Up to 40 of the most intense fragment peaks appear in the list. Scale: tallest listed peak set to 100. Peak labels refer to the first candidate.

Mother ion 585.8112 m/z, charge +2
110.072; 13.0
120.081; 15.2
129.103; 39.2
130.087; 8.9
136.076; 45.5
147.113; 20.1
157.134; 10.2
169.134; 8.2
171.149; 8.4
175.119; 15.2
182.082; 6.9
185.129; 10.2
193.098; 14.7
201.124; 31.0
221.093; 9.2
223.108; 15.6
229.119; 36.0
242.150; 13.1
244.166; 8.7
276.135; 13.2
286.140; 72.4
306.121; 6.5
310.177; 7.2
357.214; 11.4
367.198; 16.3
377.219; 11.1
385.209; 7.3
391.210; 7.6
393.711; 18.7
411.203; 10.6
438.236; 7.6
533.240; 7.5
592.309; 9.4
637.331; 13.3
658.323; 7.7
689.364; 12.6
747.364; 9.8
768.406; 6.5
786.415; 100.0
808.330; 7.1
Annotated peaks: {"y8": 786.415, "b3": 286.140, "imm Y": 136.076, "y1-18": 129.103, "b2": 229.119, "a2": 201.124, "y1": 147.113, "y8(2+)": 393.711, "y3": 367.198, "internal YG-28": 193.098, "y7": 689.364, "a4": 357.214, "y6": 592.309, "internal YG": 221.093, "y1-17": 130.087, "y4": 438.236, "b4": 385.209}
First choice: DLGVPPGPAYGK - secure
PTMs: none
Calculated monoisotopic mass: 1169.6081 Da
Precursor error: -0.2 ppm
Intensity explained: 66%
Source protein: Zinc phosphodiesterase ELAC protein 1 (ELAC1, Q9H777)
Neutral mass: 1169.608 Da
Stretches of unproven order: D1-L2, G7-P8, Y10-G11

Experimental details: In terms of species, the sample is from Homo sapiens. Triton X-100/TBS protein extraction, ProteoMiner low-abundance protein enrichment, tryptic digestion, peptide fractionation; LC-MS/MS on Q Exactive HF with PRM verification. Recorded for this sample: material: bladder tissue; method: LC-MS/MS, Q Exactive HF. Digestion enzyme: trypsin. Fragmentation: HCD.